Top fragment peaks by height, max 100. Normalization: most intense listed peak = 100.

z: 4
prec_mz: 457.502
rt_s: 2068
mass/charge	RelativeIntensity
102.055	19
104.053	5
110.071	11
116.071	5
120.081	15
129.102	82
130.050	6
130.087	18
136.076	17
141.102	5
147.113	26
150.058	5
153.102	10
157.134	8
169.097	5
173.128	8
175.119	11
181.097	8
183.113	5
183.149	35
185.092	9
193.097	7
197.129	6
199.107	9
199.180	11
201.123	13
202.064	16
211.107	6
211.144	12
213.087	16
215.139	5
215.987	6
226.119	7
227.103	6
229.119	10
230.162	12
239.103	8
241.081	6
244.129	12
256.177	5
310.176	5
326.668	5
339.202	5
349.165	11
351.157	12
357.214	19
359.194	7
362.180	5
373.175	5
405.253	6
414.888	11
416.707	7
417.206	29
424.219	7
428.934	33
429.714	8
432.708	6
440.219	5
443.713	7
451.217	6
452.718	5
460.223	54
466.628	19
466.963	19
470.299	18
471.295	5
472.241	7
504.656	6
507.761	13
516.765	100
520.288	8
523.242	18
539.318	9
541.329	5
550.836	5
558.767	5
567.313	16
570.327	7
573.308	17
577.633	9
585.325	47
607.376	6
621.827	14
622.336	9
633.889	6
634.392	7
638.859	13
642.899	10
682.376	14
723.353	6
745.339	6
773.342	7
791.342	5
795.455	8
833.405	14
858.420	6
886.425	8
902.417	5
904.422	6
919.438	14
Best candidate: KDLLDPIISDRHGGYK
How sure: 0.99
Not ruled out: none found
Modified residues: none
Monoisotopic mass: 1825.9686 Da
Backbone bonds with an ion: 12 of 15
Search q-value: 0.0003
Source protein: creatine kinase (C7ASM1)
Protein positions: 86-101
Residues whose order the peaks leave open: K1-D2, R11-H12
Peaks accounted for: immonium H at 110.071, y1-H2O at 129.102, y1-NH3 at 130.087, immonium Y at 136.076, y1 at 147.113, b2-H2O at 226.119, b2-NH3 at 227.103, b2 at 244.129, y2 at 310.176, b3-H2O at 339.202, b3 at 357.214, y6(2+) at 359.194, y11(3+) at 414.888, y7(2+) at 416.707, y4 at 424.219, y8-H2O(2+) at 451.217, y8(2+) at 460.223, b4 at 470.299, y9-H2O(2+) at 507.761, y9(2+) at 516.765, b5-H2O at 567.313, y10(2+) at 573.308, b5 at 585.325, y11(2+) at 621.827, b6 at 682.376, b7 at 795.455, y8-NH3 at 902.417, y8 at 919.438

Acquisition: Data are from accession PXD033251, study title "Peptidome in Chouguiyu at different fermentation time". The sample originates from Siniperca chuatsi. Experimental condition: material: fermented fish (Chouguiyu); treatment: spontaneous fermentation; time: 8 days fermentation; extract: peptide extract (0.01 M HCl, ethanol deproteinised). The peptides went into the measurement without being digested by a protease. Precursors were fragmented using HCD; instrument: Q Exactive HF.